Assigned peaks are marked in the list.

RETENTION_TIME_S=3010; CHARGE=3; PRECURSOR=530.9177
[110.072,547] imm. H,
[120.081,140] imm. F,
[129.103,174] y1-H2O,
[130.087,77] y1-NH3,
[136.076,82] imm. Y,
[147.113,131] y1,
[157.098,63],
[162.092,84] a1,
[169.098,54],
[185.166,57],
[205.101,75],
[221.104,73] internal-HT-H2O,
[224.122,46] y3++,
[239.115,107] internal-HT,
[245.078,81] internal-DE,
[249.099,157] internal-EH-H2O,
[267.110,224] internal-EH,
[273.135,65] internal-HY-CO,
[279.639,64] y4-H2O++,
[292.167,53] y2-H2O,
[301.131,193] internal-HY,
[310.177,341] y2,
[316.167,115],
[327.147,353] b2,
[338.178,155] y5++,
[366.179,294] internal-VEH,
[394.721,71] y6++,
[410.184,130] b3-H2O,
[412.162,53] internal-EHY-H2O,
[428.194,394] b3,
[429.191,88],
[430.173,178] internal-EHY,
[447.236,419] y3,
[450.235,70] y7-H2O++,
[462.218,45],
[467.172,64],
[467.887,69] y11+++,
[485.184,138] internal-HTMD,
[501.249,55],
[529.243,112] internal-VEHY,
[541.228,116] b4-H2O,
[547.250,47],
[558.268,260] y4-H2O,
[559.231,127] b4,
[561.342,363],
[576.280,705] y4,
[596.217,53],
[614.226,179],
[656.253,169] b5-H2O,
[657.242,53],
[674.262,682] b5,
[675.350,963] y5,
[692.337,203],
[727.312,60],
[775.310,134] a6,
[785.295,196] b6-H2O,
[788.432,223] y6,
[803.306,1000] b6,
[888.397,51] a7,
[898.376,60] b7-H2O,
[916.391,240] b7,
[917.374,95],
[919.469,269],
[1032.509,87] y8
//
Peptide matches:
1. (+42.01)-FHTMDELVEHYK 0.99
Modified residues: acetylation on the N-terminus
Chemical formula: C72H103N17O22S
Matched intensity: 84%
Backbone bonds with an ion: 11 of 11
Source protein: Cytoplasmic protein NCK2 (NCK2, O43639)
Taxon: Homo sapiens
Observed mass: 1589.731 Da
Residues the ladder does not order: none

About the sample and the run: Taxonomy: Homo sapiens. Proteins were subjected to digestion with trypsin. Tandem mass spectra were obtained by HCD.